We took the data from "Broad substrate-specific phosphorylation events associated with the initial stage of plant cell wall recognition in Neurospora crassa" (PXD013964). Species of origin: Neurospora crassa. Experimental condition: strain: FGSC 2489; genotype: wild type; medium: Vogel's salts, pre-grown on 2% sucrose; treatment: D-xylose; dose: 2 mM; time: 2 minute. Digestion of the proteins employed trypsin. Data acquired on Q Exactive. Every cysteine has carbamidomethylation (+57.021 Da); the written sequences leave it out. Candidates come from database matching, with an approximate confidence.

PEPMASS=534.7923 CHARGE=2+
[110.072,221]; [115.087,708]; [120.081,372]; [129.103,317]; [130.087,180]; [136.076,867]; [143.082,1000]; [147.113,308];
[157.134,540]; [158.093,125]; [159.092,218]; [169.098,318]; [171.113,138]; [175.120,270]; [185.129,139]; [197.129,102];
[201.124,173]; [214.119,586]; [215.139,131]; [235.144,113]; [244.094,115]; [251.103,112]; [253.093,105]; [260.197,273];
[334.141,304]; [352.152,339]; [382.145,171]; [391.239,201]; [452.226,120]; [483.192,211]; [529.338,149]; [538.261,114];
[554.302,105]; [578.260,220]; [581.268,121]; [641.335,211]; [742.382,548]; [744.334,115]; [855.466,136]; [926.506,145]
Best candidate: AAAITSYMIK
How sure: 99%
Other candidates: n/a
Modifications: none; Molecular formula: C48H81N11O14S; Precursor error: +1.4 ppm; Share of listed intensity explained: 72%; Cleavages seen: 8 of 9; Species: Neurospora crassa; Order taken from the database: none
Ion assignments: 143.082 b2 | 136.076 imm Y | 115.087 a2 | 214.119 b3 | 742.382 y6 | 157.134 int(AI-CO) | 352.152 int(TSY) | 129.103 y1-H2O | 147.113 y1 | 334.141 int(TSY-H2O) | 260.197 y2 | 641.335 y5 | 483.192 int(TSYM) | 391.239 y3 | 130.087 y1-NH3 | 382.145 int(SYM) | 926.506 y8 | 185.129 int(AI) | 855.466 y7 | 215.139 int(IT) | 251.103 int(SY) | 554.302 y4 | 197.129 int(IT-H2O)